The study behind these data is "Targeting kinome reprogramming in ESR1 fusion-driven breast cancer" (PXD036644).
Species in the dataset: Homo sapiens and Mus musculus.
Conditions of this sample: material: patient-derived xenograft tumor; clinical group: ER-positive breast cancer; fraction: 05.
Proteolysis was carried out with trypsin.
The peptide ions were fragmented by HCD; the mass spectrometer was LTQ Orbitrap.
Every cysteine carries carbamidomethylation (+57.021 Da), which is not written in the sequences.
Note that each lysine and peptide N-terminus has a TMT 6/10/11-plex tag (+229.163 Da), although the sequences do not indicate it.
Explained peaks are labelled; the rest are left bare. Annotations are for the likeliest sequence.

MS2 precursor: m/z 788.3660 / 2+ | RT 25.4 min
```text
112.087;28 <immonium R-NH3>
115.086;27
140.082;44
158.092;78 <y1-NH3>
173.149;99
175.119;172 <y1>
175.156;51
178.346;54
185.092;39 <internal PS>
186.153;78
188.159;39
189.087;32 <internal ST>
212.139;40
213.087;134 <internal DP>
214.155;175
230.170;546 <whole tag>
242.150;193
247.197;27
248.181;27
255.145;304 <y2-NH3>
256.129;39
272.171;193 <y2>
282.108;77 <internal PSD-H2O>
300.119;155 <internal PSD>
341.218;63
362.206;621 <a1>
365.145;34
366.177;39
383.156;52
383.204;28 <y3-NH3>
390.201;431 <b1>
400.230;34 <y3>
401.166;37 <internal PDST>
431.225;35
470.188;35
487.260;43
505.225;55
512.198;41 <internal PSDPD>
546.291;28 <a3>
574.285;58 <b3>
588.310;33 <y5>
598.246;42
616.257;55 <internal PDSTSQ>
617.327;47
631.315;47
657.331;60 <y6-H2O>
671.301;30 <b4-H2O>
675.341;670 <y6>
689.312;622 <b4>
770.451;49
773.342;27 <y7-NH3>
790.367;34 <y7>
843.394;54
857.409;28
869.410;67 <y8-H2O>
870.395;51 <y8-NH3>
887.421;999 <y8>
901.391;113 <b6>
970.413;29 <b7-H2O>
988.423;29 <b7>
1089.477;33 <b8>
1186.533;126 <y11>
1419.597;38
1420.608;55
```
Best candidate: CPSDPDSTSQPR
Estimated confidence: 99%
Calculated monoisotopic mass: 1574.7198 Da
Precursor error: -1.5 ppm
Cleavages seen: 10 of 11
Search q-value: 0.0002
Taxon: Homo sapiens
Precursor neutral mass: 1574.717 Da
Order taken from the database: P2-S3